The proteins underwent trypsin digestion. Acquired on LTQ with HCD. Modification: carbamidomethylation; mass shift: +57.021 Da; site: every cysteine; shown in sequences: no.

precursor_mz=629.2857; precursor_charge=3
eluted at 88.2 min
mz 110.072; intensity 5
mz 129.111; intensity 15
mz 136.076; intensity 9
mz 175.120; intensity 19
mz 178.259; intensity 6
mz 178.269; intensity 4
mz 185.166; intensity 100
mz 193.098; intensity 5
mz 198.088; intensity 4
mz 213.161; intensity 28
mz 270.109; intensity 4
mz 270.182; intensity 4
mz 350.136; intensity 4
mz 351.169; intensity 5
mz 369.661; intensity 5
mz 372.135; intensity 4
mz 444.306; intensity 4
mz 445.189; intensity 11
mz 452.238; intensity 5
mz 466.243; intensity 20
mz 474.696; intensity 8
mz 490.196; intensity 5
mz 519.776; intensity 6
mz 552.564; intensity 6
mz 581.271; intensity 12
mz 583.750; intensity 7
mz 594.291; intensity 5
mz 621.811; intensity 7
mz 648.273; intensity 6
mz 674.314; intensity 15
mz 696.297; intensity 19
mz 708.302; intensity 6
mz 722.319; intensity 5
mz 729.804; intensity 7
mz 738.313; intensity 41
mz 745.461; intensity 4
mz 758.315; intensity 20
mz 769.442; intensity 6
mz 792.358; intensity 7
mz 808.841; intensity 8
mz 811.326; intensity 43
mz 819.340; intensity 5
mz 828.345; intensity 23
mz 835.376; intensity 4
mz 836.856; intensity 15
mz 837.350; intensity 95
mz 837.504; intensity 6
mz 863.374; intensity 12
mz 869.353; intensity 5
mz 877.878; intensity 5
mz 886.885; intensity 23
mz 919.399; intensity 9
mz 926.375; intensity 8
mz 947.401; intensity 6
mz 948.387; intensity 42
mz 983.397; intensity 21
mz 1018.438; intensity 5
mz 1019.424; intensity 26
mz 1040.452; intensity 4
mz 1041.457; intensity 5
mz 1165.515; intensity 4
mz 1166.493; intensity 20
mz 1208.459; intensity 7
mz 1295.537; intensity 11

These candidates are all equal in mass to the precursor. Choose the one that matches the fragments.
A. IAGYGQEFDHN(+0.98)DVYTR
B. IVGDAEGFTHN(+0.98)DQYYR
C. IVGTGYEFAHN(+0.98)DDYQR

Chosen: C (IVGTGYEFAHN(+0.98)DDYQR). In terms of matched b and y ions, the counts are 2 for A, 6 for B and 19 for C.

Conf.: very strong
Peaks accounted for: 175.120 y1 | 466.243 y3 | 581.271 y4 | 696.297 y5 | 811.326 y6 | 948.387 y7 | 474.696 y7 2+ | 1019.424 y8 | 1166.493 y9 | 583.750 y9 2+ | 1295.537 y10 | 648.273 y10 2+ | 729.804 y11 2+ | 758.315 y12 2+ | 808.841 y13 2+ | 837.350 y14 2+ | 886.885 y15 2+ | 213.161 b2 | 270.182 b3 | 828.345 y14-H2O 2+ | 877.878 y15-H2O 2+ | 185.166 a2 | 350.136 int GYE | 110.072 immonium H | 136.076 immonium Y